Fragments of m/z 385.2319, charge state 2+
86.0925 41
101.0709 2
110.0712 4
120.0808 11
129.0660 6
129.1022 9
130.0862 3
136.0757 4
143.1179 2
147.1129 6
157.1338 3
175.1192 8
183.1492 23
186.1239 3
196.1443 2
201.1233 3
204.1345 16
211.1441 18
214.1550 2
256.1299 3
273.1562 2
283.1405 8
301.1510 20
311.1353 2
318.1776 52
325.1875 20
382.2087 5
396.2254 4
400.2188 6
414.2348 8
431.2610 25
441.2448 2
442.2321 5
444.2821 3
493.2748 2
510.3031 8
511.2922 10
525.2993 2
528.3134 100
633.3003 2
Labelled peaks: {"a2": 101.0709, "b2": 129.0660, "y1-H2O": 129.1022, "y1-NH3": 130.0862, "y1": 147.1129, "int(IP-CO)": 183.1492, "y2-H2O": 186.1239, "y2": 204.1345, "int(IP)": 211.1441, "a3": 214.1550, "y3-NH3": 301.1510, "y3": 318.1776, "int(PLN)": 325.1875, "int(PLNG)": 382.2087, "y4-NH3": 414.2348, "y4": 431.2610, "y5-NH3": 511.2922, "y5": 528.3134}
Match: AGIPLNGK (99%)
PTMs: none
Error: -0.2 ppm
Matched intensity: 72%
Protein match: Glyceraldehyde-3-phosphate dehydrogenase (g.26756, A0A1B6H4I5)
Observed mass: 768.449 Da
Order not shown by the fragments: A1-G2

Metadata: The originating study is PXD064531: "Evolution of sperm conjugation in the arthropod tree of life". The proteins underwent trypsin digestion. The data come from Orbitrap Fusion Lumos.